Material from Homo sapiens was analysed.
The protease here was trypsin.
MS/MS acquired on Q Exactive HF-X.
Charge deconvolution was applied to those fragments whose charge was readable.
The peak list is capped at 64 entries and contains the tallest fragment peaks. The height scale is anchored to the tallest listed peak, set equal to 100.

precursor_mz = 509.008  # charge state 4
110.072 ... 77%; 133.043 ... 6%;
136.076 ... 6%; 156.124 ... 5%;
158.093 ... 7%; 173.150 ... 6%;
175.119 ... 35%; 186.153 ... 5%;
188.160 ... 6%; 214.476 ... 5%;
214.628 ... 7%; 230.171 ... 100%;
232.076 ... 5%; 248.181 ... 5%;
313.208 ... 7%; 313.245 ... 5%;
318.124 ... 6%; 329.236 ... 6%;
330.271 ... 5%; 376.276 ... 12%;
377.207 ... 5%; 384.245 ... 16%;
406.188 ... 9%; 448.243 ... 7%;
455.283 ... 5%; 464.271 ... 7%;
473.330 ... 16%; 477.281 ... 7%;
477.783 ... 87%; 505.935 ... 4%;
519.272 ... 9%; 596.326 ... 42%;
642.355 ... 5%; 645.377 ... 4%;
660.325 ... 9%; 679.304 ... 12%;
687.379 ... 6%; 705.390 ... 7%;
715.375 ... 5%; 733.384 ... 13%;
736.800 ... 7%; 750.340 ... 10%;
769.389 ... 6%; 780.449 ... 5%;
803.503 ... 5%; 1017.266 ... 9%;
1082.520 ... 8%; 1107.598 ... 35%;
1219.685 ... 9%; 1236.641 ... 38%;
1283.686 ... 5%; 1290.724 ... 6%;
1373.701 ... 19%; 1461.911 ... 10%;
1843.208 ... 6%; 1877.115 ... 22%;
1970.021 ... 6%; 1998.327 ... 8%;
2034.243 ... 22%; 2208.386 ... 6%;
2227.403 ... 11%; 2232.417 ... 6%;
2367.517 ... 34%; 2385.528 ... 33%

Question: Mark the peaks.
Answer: y1 (175.119), y3 (406.188), y4 (519.272), y5 (679.304), y6 (750.340), y7 (1107.598), y8 (1236.641), y9 (1373.701), b1 (377.207), b2 (448.243), b4 (660.325), b7 (1283.686), y1-NH3 (158.093), y2-NH3 (318.124), b2-CH4SO (384.245), b4-CH4SO (596.326), b5-CH4SO (733.384), b7-CH4SO (1219.685), b8-CH4SO (1290.724), H immonium (110.072), C(cam) immonium (133.043), cleaved tag (230.171)

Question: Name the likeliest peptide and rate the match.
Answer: (tmt)-M(ox)APDHEK(tmt)AC(cam)IAC(cam)R [confident, 99%]

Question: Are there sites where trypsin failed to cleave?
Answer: Uncut after K7; total 1.

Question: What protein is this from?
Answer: DnaJ homolog subfamily C member 7 (DNAJC7, Q99615), residues 239 to 251.